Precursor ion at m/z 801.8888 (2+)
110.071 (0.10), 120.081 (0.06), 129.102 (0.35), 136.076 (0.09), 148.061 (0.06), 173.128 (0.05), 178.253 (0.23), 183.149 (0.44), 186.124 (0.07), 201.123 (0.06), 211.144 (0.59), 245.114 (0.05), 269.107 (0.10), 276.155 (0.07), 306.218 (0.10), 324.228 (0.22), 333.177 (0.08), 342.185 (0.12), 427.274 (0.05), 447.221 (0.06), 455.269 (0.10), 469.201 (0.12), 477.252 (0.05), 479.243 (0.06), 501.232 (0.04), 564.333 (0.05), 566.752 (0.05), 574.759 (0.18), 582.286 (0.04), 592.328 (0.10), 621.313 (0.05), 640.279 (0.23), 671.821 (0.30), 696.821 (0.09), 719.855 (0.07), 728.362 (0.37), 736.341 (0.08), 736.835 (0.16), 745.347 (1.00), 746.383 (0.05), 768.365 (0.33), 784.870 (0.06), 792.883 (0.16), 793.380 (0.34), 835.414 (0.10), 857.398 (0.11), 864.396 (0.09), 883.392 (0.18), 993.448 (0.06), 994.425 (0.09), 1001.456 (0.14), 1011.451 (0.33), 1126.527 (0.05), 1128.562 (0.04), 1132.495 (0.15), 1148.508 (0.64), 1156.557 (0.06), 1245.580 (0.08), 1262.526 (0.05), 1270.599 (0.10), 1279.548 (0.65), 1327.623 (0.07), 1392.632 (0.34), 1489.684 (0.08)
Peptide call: LPIMHQDWLNGKE plus a sodium ion in place of a proton (+21.982 Da), site not determined [strong, 90%]
Measured neutral mass: 1601.763 Da
Peak identities:
mz,ion
110.071,imm. H
148.061,y1
183.149,a2
186.124,int. GK
211.144,b2
269.107,int. MH
276.155,y2
306.218,b3-H2O
324.228,b3
333.177,y3
342.185,int. PIM
427.274,a4
447.221,y4
455.269,b4
479.243,int. PIMH
564.333,a5
574.759,y9^2+
592.328,b5
640.279,y10^2+
696.821,y11^2+
719.855,b12-NH3^2+
728.362,b12^2+
736.341,y12-H2O^2+
736.835,y12-NH3^2+
745.347,y12^2+
746.383,y6
792.883,p-H2O^2+
793.380,p-NH3^2+
857.398,b7
883.392,y7
993.448,y8-H2O
994.425,y8-NH3
1011.451,y8
1128.562,a9
1148.508,y9
1156.557,b9
1262.526,y10-NH3
1270.599,b10
1279.548,y10
1327.623,b11
1392.632,y11
1489.684,y12

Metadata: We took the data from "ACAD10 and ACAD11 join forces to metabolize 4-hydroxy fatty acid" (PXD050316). The sample comes from Homo sapiens. Conditions of this sample: material: cell lysate affinity pull-down; extract: anti-HA pull-down. Protease used: Glu-C. Tandem mass spectra were obtained on Orbitrap Fusion Lumos by means of HCD fragmentation.